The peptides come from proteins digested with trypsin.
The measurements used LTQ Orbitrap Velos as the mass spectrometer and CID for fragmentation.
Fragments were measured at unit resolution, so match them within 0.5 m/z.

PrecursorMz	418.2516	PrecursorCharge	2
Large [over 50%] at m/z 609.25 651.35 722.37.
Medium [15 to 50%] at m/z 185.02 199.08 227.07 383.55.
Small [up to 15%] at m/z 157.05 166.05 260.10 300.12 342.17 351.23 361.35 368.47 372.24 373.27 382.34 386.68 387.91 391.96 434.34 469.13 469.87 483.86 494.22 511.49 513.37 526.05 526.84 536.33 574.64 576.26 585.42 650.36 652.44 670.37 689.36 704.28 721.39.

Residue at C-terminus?
Lysine, i.e. K.

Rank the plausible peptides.
IADYLIK (confident, 99%)

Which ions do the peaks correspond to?
157.05 [a2], 185.02 [b2], 260.10 [y2], 300.12 [b3], 373.27 [y3], 536.33 [y4], 576.26 [b5], 651.35 [y5], 652.44 [y5 M+1], 689.36 [b6], 704.28 [y6-H2O], 722.37 [y6]

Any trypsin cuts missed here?
No site was missed.

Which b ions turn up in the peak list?
b2, b3, b5 and b6.

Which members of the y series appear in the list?
y2, y3, y4, y5 and y6.

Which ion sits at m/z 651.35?
Identity of m/z 651.35: y5 - the last 5 residues (DYLIK), charge 1+.